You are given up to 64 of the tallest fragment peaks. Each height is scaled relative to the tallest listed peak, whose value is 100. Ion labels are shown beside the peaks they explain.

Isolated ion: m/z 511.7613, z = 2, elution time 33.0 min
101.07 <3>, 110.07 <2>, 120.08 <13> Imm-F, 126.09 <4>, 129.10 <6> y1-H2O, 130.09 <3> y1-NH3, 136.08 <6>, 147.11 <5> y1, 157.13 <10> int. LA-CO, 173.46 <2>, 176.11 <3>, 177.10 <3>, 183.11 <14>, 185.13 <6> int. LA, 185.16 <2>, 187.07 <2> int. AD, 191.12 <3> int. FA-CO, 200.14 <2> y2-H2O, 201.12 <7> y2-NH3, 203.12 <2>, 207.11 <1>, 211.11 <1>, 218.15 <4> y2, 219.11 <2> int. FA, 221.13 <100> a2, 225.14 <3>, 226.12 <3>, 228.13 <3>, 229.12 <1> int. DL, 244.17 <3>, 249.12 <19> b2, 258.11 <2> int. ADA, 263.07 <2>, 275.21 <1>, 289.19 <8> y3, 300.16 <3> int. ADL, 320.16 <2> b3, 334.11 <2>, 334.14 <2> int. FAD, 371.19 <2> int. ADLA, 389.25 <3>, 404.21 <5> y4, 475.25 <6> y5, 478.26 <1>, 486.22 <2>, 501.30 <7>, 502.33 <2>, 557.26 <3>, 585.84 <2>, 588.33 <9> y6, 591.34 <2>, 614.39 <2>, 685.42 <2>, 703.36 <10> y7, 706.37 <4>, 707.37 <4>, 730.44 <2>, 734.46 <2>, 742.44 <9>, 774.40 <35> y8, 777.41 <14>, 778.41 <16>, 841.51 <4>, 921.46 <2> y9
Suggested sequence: TFADLADAAK, very high
Molecular formula: C45H71N11O16
Explained intensity: 65%
Bond coverage: 9 of 9
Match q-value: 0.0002

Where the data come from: Proteolysis was carried out with trypsin. Acquisition: HCD on Orbitrap Fusion.